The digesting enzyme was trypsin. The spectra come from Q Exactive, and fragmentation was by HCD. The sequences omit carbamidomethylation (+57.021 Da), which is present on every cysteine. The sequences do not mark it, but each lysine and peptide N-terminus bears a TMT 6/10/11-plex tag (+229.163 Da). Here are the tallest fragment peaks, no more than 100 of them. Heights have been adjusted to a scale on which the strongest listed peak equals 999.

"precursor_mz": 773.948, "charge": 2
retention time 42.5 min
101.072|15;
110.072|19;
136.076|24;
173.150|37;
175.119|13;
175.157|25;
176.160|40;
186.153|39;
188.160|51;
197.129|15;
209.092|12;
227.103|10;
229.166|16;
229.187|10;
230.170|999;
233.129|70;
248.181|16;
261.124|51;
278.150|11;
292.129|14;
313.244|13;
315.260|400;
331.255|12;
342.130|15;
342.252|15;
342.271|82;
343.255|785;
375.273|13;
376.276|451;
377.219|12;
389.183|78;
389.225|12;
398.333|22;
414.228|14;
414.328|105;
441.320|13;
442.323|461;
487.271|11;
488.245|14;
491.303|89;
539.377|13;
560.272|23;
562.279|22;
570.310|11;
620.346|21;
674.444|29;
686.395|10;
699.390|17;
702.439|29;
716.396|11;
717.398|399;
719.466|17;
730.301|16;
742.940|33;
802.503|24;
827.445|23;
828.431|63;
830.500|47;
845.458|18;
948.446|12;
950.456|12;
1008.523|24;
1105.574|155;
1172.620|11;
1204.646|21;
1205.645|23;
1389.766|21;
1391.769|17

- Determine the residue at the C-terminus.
  That is lysine (K).

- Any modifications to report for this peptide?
  Modifications to report: none.

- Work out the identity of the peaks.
  101.072: Imm-Q
136.076: Imm-Y
197.129: internal VP
209.092: internal PE-H2O
227.103: internal PE
230.170: whole tag
233.129: internal PY-CO
261.124: internal PY
292.129: internal YQ
315.260: a1
342.130: internal PED
343.255: b1
376.276: y1
389.183: internal PYQ
414.228: y5-H2O 2+
414.328: a2
442.323: b2
491.303: y2
539.377: b3
620.346: y3
674.444: a4
699.390: y4-H2O
702.439: b4
717.398: y4
730.301: internal PYQPED
802.503: a5
827.445: y5-H2O
828.431: y5-NH3
830.500: b5
845.458: y5
1008.523: y6
1105.574: y7
1204.646: y8
1205.645: y8 iso1

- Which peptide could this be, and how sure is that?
    IVPYQPEDK, confident